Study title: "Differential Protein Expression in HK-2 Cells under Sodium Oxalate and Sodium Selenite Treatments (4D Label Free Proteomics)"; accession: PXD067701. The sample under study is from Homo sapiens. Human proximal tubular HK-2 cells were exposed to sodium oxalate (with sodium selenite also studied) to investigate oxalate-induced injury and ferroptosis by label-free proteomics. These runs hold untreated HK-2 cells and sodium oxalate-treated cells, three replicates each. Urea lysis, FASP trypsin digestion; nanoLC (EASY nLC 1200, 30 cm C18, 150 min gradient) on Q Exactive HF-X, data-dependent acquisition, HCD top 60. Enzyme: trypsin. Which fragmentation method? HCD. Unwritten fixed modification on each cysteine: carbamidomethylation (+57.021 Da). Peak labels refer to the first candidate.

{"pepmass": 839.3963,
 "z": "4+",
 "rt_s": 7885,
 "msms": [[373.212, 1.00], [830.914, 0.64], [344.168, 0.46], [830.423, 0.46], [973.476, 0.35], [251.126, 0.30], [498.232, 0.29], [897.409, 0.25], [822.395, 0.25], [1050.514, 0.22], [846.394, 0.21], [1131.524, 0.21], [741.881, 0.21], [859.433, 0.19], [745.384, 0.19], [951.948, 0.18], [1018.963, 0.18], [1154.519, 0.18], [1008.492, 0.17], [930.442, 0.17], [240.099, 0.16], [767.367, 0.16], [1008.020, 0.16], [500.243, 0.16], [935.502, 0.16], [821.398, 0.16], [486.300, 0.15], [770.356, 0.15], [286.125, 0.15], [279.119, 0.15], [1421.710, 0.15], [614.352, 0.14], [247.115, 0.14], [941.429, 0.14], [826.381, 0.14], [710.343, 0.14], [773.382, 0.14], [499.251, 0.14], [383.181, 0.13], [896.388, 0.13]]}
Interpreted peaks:
373.212  y3
486.300  y4
614.352  y5
745.384  y6
859.433  y7
973.476  y8
930.442  y22(3+)
279.119  b2
251.126  a2
Call: MFSEADACELWIDEKEQWLNNMQIPEK - 0.90
Modifications: only the fixed ones; Formula: C147H220N36O48S3; Error: +15.4 ppm; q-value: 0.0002; From protein: Spectrin beta chain, non-erythrocytic 1 (SPTBN1, Q01082); Residues: 854-880; Protein's organism: Homo sapiens; Measured neutral mass: 3353.556 Da